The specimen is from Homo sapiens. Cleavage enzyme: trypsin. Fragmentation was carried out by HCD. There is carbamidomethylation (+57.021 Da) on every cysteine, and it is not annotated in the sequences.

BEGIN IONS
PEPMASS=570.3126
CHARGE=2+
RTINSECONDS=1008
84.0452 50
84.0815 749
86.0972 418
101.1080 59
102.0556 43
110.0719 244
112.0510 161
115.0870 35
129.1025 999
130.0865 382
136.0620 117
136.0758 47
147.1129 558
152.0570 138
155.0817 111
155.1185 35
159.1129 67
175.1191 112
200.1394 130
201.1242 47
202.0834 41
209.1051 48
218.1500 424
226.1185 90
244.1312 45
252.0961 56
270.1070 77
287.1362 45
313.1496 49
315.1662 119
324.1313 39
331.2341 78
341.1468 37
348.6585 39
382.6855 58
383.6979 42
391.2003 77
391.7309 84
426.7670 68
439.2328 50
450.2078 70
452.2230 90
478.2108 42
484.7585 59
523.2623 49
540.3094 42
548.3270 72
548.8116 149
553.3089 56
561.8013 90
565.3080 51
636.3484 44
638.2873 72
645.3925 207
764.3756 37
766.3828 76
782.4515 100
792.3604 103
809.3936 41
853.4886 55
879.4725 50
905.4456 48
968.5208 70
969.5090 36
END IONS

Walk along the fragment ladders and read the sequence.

Precursor: m/z 570.3126; charge: 2+; neutral mass: 1138.611 Da.

For the y series, read from the C-terminus and start from water plus a proton (19.018):
y1 147.1129: +128.0951 = K
y2 218.1500: +71.0371 = A
y3 331.2341: +113.0841 = L/I
y 645.3925: +314.1584 = a gap (could be K + W, in either order)
y 782.4515: +137.0590 = H
y 853.4886: +71.0371 = A
y 968.5208: +115.0322 = D
What is left from the last y ion to MH+: 171.10 = K with the terminal +43.01

b ions in order from the N-terminus, measured from a proton (1.007):
b 287.1362: +286.1289 = a stretch that the mass alone does not identify
b 809.3936: +522.2574 = a stretch that the mass alone does not identify
Step from the final b ion to the whole peptide (MH+ - H2O): 312.21 = tentatively R + R

Sequence with mass gaps: [Carbamyl]-KDAH(314.1584 Da)LAK. L is written for L/I.

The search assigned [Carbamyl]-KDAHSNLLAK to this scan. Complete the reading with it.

- SNL: calculated 314.159, observed 314.1584
The whole peptide comes to 1138.609 Da, against 1138.611 measured.

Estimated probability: 99%
Ions assigned:
84.0815 → K-NH3 immonium
86.0972 → L/I immonium
101.1080 → K immonium
110.0719 → H immonium
129.1025 → y1-H2O
130.0865 → y1-NH3
147.1129 → y1
200.1394 → y2-H2O
201.1242 → y2-NH3
202.0834 → int(SN)
209.1051 → int(AH)
218.1500 → y2
270.1070 → b2-NH3
287.1362 → b2
315.1662 → int(SNL)
324.1313 → int(DAH)
331.2341 → y3
341.1468 → b3-NH3
348.6585 → b6^2
391.7309 → y7^2
452.2230 → int(HSNL)
478.2108 → b4-NH3
484.7585 → y9^2
561.8013 → p-NH3^2
645.3925 → y6
782.4515 → y7
792.3604 → b7-NH3
809.3936 → b7
853.4886 → y8
905.4456 → b8-NH3
968.5208 → y9